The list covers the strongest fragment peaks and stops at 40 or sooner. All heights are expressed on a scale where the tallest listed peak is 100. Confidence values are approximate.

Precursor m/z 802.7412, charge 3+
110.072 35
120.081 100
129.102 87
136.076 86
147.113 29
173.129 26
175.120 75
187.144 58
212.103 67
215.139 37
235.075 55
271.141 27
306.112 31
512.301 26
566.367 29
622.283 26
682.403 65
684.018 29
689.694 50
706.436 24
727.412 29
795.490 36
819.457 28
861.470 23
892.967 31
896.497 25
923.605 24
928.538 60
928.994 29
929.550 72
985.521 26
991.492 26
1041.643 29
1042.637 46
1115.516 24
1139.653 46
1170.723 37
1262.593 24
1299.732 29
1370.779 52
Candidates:
  [Gln->pyro-Glu]-QDLPNAM[Oxidation]NAAEITDKLGLHSLR	fairly confident, 90%
PTMs: cyclisation to pyroglutamate on the N-terminus and oxidation on M7
Formula: C102H168N30O35S
Monoisotopic mass: 2405.2009 Da
Mass error: +0.4 ppm
Backbone bonds with an ion: 9 of 21
Observed mass: 2405.202 Da
Explained peaks: 110.072 = immonium H, 175.120 = y1, 512.301 = y4, 622.283 = b6, 682.403 = y6, 689.694 = y19^3+, 795.490 = y7, 819.457 = y15^2+, 892.967 = y16^2+, 985.521 = y18^2+, 1139.653 = y10

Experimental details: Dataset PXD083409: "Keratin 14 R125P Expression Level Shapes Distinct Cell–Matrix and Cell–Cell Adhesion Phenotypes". The sample derives from Homo sapiens. The protease used was trypsin. Spectra from Q Exactive HF.